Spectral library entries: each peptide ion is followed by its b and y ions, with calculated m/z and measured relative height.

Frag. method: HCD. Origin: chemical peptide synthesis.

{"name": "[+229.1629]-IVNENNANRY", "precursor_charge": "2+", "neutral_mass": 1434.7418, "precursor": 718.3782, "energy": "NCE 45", "mz_values": [182.081, 338.182, 343.254, 442.323, 452.225, 523.262, 556.366, 637.305, 685.408, 751.348, 799.451, 880.391, 913.494, 994.434, 1093.502], "intensity_values": [6, 10, 100, 51, 6, 9, 36, 9, 31, 15, 21, 3, 8, 4, 8], "label": ["y1", "y2", "b1", "b2", "y3", "y4", "b3", "y5", "b4", "y6", "b5", "y7", "b6", "y8", "y9"]}

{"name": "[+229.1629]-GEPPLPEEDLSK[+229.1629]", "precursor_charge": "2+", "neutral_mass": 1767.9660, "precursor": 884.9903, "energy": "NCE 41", "mz_values": [287.192, 376.276, 416.234, 463.308, 513.287, 523.782, 576.392, 610.340, 677.377, 691.419, 723.424, 820.461, 949.519, 1046.557, 1159.641, 1193.589, 1256.694, 1353.746], "intensity_values": [44, 28, 100, 33, 45, 6, 42, 8, 7, 14, 17, 15, 8, 50, 5, 4, 7, 10], "label": ["b1", "y1", "b2", "y2", "b3", "y7^2", "y3", "b4", "y10^2", "y4", "b5", "y5", "b7", "y7", "y8", "b9", "y9", "y10"]}

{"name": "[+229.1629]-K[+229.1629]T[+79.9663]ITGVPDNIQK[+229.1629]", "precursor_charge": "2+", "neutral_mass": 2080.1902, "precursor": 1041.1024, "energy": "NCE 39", "mz_values": [376.276, 504.334, 587.428, 617.418, 731.461, 943.541, 1042.609, 1099.631, 1200.679, 1313.763], "intensity_values": [71, 50, 39, 14, 54, 100, 7, 17, 12, 8], "label": ["y1", "y2", "b1", "y3", "y4", "y6", "y7", "y8", "y9", "y10"]}

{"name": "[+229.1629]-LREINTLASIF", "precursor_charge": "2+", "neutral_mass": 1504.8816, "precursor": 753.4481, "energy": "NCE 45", "mz_values": [166.086, 279.170, 343.254, 428.266, 478.790, 535.332, 570.851, 614.367, 628.398, 741.482, 855.525, 956.573, 1069.657, 1140.694], "intensity_values": [26, 8, 19, 59, 100, 48, 21, 3, 10, 8, 18, 30, 11, 5], "label": ["y1", "y2", "b1", "b5^2", "b6^2", "b7^2", "b8^2", "b9^2", "b3", "b4", "b5", "b6", "b7", "b8"]}

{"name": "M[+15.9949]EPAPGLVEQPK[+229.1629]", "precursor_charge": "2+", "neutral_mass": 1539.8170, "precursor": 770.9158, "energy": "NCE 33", "mz_values": [277.085, 374.138, 376.276, 445.175, 473.328, 548.832, 584.350, 601.387, 632.877, 730.430, 829.498, 942.582, 999.604, 1096.656, 1167.693, 1264.746], "intensity_values": [36, 13, 15, 10, 100, 72, 18, 17, 17, 42, 25, 4, 12, 64, 4, 11], "label": ["b2", "b3", "y1", "b4", "y2", "y8^2", "y9^2", "y3", "y10^2", "y4", "y5", "y6", "y7", "y8", "y9", "y10"]}

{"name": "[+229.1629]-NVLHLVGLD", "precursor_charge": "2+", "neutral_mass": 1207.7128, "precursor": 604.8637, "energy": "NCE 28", "mz_values": [247.129, 304.150, 347.216, 403.219, 403.758, 443.282, 453.292, 481.803, 516.303, 538.345, 556.366, 653.362, 693.424, 806.509, 905.577], "intensity_values": [3, 3, 71, 7, 83, 2, 61, 100, 4, 32, 12, 2, 16, 10, 2], "label": ["y2", "y3", "b4^2", "y4", "b5^2", "b2", "b6^2", "b7^2", "y5", "b8^2", "b3", "y6", "b4", "b5", "b6"]}